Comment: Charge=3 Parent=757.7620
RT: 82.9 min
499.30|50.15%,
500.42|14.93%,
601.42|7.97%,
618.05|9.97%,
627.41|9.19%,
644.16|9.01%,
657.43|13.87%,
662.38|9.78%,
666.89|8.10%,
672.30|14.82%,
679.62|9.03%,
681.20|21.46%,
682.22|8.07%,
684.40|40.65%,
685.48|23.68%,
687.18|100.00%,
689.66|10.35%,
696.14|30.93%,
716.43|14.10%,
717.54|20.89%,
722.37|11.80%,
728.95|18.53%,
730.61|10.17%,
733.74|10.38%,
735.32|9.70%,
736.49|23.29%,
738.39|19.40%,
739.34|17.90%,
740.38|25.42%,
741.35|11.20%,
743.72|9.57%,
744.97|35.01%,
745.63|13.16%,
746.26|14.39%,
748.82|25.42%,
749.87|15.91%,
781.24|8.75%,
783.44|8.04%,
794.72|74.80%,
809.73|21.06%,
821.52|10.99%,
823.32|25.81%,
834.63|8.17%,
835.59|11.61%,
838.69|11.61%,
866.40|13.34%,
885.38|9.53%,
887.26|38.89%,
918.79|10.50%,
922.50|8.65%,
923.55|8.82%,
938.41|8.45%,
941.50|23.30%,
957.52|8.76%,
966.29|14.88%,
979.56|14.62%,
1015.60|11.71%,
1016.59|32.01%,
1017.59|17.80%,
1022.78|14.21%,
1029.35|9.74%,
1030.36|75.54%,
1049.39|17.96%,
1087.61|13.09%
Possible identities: {"NSILLLLAAQHADQVGQPQVR": "confident, 99%"}
Monoisotopic mass: 2270.2495 Da; Error: +6.4 ppm; Matched intensity: 31%; Bond coverage: 9 of 20; Taxon: Acidithiobacillus caldus; Observed mass: 2270.264 Da; Residues the ladder does not order: N1-L4, L7-A8, A9-Q10, H11-Q14, P18-V20
Ion assignments:
499.30: y4
627.41: y5
684.40: y6
783.44: y7
618.05: y11^2
717.54: y13^2
809.73: y15^2
922.50: y17^2
744.97: b14^2
794.72: b15^2
887.26: b17^2
1049.39: b20^2
821.52: b8-NH3
500.42: y4 iso1
685.48: y6 iso1

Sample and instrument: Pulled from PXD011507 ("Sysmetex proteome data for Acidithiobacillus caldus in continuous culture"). Sample source (organism): Acidithiobacillus caldus. Sample details: strain: DSM 8584; genome: GCF_000175575.2; setting: axenic continuous culture, 38 °C; medium: Mackintosh basal salt medium with 5 mM potassium tetrathionate, pH 2.0. Proteins were cut into peptides with trypsin. The spectra come from LTQ Orbitrap Elite, and fragmentation was by CID. The fragment scans are low resolution (about ±0.5 m/z).